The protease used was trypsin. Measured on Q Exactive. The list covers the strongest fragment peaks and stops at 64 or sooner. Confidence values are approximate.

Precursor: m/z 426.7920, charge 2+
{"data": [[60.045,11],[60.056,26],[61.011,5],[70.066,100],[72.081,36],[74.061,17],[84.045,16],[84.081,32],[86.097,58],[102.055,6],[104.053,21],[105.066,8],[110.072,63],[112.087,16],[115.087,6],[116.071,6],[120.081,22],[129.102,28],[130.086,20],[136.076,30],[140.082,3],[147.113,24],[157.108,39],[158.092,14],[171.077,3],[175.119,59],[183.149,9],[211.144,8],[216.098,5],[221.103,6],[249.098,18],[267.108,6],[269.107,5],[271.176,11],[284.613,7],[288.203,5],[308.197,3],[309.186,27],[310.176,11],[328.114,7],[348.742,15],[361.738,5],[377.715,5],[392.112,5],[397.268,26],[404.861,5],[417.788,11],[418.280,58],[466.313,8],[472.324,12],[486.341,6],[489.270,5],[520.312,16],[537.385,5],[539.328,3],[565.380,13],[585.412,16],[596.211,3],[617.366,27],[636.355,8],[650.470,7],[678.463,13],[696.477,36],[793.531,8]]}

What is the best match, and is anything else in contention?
{"RPIVVLR": "firm"}

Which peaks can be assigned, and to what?
175.119	y1
288.203	y2
486.341	y4
696.477	y6
348.742	y6++
466.313	b4
565.380	b5
678.463	b6
157.108	y1-H2O
158.092	y1-NH3
271.176	y2-NH3
537.385	a5
650.470	a6
417.788	precursor-H2O++
418.280	precursor-NH3++
70.066	imm(P)
72.081	imm(V)
86.097	imm(L/I)
112.087	imm(R-NH3)

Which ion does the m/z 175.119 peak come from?
The signal at m/z 175.119 corresponds to y1, namely the last residue (R), charge 1+.

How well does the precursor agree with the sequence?
With a calculated m/z of 426.7925, the error comes to -1.2 ppm.

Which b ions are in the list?
b4, b5 and b6.

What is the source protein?
NADH-quinone oxidoreductase subunit E (EHO51_09175, A0A3G8M7W1, Methylocystis rosea), residues 101 to 107.